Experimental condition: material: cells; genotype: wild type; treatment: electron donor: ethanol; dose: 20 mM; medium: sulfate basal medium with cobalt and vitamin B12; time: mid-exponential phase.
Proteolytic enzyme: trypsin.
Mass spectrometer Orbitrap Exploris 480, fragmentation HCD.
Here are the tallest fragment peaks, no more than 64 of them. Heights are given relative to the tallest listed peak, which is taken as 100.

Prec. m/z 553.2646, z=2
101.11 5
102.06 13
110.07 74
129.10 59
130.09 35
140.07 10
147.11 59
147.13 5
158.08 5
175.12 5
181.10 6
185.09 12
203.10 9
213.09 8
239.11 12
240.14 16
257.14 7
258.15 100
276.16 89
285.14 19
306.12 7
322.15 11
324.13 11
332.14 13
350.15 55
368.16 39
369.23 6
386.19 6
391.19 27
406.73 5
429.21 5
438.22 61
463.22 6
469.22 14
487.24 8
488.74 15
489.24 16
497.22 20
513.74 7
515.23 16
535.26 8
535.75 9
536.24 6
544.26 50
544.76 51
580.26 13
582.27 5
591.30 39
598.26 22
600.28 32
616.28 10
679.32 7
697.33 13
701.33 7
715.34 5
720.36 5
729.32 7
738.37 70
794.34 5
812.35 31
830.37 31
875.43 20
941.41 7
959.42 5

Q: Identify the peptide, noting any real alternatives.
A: ETHFTVDEK (confidence 99%)

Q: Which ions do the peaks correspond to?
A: y2-H2O = 258.15, y2 = 276.16, immonium H = 110.07, y6 = 738.37, y7²⁺ = 438.22, y1 = 147.11, y1-H2O = 129.10, b3-H2O = 350.15, precursor-H2O²⁺+i = 544.76, precursor-H2O²⁺ = 544.26, b3 = 368.16, y5 = 591.30, y1-NH3 = 130.09, b7-H2O = 812.35, b7 = 830.37, y3 = 391.19, b5-H2O = 598.26, y7 = 875.43, b4-H2O = 497.22, internal HF = 285.14, b4 = 515.23, y8²⁺+i = 489.24, y8²⁺ = 488.74, b6-H2O = 697.33, a1 = 102.06, internal TH = 239.11, b5 = 616.28, a2 = 203.10, a4 = 487.24, b2-H2O = 213.09, internal HF-CO = 257.14, b8-H2O = 941.41, internal THF = 386.19, internal FTVD = 463.22, y6-H2O = 720.36, b8 = 959.42, b6 = 715.34, y7-H2O²⁺ = 429.21, immonium K = 101.11

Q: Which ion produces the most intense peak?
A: That's y2-H2O at m/z 258.15, in other words the last 2 residues (EK), charge 1+ after loss of water.

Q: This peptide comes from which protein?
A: Protein translocase subunit SecA (secA, A0A4P6HRF0, Solidesulfovibrio carbinolicus), residues 249 to 257.

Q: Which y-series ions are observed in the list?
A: y1, y2, y3, y5, y6, y7 and y8.